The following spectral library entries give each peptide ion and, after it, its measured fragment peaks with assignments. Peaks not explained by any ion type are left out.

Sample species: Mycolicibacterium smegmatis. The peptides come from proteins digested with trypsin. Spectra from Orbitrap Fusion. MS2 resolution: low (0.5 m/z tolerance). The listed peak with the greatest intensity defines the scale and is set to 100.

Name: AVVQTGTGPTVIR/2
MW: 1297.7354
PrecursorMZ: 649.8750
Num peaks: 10
143.10 53 a2
171.11 60 b2
175.17 77 y1
242.07 31 a3
270.26 34 b3 or y2-H2O
585.38 34 y5
642.42 39 y6
800.48 81 y8
901.54 100 y9
1029.62 71 y10
Conf.: 99%

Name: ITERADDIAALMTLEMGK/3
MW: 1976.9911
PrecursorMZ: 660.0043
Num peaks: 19
129.16 22 y1-H2O
186.07 21 y2-H2O
187.18 31 a2 or y2-NH3
204.11 22 y2
335.17 41 y3
344.24 21 b3
464.25 34 y4
577.41 22 y5
678.41 43 y6
801.40 100 b7
802.34 32 b7 isotope
809.46 50 y7
810.44 22 y7 isotope
914.43 33 b8
916.51 100 b17 2+
922.47 21 y8
985.56 47 b9
1056.56 54 b10
1057.60 37 b10 isotope
Conf.: 99%

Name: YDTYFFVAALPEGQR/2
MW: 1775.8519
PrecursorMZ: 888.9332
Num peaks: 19
175.17 36 y1
251.12 23 a2
279.14 32 b2
360.24 44 y3
362.15 65 b3-H2O
380.15 60 b3
412.23 18 y8-H2O 2+
586.38 96 y5
587.31 32 y5 isotope
699.47 56 y6
700.38 25 y6 isotope
770.41 57 y7
841.53 100 y8
842.56 52 y8 isotope
940.58 67 y9
941.57 51 y9 isotope
1087.59 94 y10
1088.58 43 y10 isotope
1234.63 34 y11
Conf.: 99%

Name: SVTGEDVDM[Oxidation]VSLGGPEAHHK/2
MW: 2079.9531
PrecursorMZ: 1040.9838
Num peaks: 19
129.19 37 y1-H2O
159.10 64 a2
187.18 61 b2
284.22 47 y2
288.14 47 b3
403.20 93 y3-H2O
421.27 42 y3
474.21 19 b5
492.27 42 y4
571.35 34 b6-H2O
589.29 19 b6
718.41 32 y6
775.50 51 y7
832.45 100 y8
833.47 65 y8 isotope
945.47 53 y9
1014.54 22 y10-H2O
1131.67 26 y11
1132.71 23 y11 isotope
Conf.: 99%